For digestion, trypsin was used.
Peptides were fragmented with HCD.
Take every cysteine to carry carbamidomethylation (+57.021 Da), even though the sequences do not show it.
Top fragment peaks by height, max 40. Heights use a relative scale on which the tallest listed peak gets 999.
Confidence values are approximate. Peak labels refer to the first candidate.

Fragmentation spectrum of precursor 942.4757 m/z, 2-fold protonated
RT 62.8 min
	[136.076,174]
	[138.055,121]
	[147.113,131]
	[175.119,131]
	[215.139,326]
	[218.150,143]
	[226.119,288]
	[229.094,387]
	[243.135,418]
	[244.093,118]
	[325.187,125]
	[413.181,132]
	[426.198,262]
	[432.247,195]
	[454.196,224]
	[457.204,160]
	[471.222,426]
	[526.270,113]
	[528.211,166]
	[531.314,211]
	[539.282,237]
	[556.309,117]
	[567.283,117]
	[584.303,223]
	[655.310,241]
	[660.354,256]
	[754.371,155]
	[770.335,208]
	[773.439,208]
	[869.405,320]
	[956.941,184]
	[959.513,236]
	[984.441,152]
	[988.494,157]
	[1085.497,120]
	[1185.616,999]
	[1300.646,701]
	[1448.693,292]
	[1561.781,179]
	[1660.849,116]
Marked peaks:
y1: 147.113
y2: 218.150
y4: 432.247
y5: 531.314
y6: 660.354
y7: 773.439
y8: 959.513
y10: 1185.616
y11: 1300.646
b2: 243.135
b4: 471.222
b5: 584.303
b4-NH3: 454.196
b5-NH3: 567.283
a2: 215.139
a5: 556.309
internal NN: 229.094
internal EN: 244.093
internal PEW: 413.181
internal NNID: 457.204
internal PEWL: 526.270
internal DPEW: 528.211
internal PEWLE: 655.310
Match: LENNIDPEWLEVDVAK
Assignment confidence: 99%
Mods: none; Calculated monoisotopic mass: 1882.9313 Da; Mass error: +3.0 ppm; Explained intensity: 66%; Bonds covered: 11 of 15; Measured neutral mass: 1882.937 Da; Order not fixed by the main ion series: L1-E2, P7-E8, D13-V14